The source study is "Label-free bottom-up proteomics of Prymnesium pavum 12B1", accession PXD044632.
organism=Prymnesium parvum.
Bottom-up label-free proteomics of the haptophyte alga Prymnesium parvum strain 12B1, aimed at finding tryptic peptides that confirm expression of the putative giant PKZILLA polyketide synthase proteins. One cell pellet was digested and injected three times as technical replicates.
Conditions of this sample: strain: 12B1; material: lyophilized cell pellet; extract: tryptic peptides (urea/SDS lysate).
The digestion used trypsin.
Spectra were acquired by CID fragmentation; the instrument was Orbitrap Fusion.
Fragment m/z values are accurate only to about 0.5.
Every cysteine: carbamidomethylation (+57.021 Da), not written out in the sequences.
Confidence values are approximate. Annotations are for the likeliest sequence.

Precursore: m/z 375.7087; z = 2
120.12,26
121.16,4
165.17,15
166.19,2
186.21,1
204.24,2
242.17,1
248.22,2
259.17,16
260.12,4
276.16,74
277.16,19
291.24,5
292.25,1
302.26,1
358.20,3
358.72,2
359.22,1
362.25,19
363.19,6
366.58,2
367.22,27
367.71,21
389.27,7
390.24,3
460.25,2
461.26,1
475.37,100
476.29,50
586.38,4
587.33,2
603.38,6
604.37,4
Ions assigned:
| m/z | ion |
|---|---|
| 291.24 | y3 +SGK |
| 362.25 | y4 +A |
| 475.37 | y5 +L |
| 603.38 | y6 +Q |
| 276.16 | b2 +FQ |
| 389.27 | b3 +L |
| 604.37 | b6 +ASG |
| 186.21 | y2-H2O |
| 259.17 | b2-NH3 |
| 248.22 | a2 |
| 363.19 | y4 13C |
Interpretation: FQLASGK [very high, 99%]
PTMs: none; Formula: C34H55N9O10; Mass error: -5.8 ppm; Matched intensity: 56%; Bond coverage: 5 of 6; Protein match: Uncharacterized protein (AB1Y20_022173, A0AB34JIK0); Location: 123-129; Species: Prymnesium parvum; Neutral mass: 749.403 Da